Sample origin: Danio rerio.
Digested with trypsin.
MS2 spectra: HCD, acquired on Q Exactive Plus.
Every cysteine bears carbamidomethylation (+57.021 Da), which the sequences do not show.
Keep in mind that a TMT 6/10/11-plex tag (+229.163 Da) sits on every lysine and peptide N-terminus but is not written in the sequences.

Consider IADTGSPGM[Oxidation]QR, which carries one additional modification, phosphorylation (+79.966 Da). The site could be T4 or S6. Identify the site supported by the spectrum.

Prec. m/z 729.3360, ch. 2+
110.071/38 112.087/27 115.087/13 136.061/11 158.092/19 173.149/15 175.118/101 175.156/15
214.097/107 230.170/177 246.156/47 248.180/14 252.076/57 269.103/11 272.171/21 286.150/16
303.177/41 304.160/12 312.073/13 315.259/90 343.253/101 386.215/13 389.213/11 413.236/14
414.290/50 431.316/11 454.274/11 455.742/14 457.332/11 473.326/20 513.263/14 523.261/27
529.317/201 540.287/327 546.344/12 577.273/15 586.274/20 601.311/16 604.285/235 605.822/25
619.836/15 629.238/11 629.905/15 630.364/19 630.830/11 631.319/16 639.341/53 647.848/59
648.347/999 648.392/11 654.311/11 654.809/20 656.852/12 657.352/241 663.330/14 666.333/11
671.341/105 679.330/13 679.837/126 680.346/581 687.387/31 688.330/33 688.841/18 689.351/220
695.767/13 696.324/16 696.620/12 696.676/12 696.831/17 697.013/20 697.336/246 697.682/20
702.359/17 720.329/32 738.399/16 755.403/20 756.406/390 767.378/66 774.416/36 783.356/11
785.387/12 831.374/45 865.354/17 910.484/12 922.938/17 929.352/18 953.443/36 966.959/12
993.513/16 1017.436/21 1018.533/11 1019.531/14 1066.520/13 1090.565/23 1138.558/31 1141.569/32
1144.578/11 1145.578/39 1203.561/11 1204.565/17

Supporting ion data: b4 at 630.364 and b5 at 687.387. Fit: S6, not T4. The position is S6, as in IADTGS[Phospho]PGM[Oxidation]QR.

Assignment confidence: 99%
Identified fragments: 680.346 -> precursor-H3PO4^2+, 756.406 -> b6-H3PO4, 540.287 -> y5-CH4SO, 697.336 -> precursor-CH4SO^2+, 604.285 -> y5, 529.317 -> b3, 230.170 -> whole tag, 175.118 -> y1, 343.253 -> b1, 315.259 -> a1, 414.290 -> b2, 831.374 -> y8-H3PO4, 303.177 -> y2, 720.329 -> precursor-H2O^2+, 687.387 -> b5, 112.087 -> imm(R-NH3), 1017.436 -> y10-H3PO4, 158.092 -> y1-NH3, 630.364 -> b4, 929.352 -> y8, 865.354 -> y8-CH4SO, 286.150 -> y2-NH3, 386.215 -> y3-CH4SO, 910.484 -> b8-H3PO4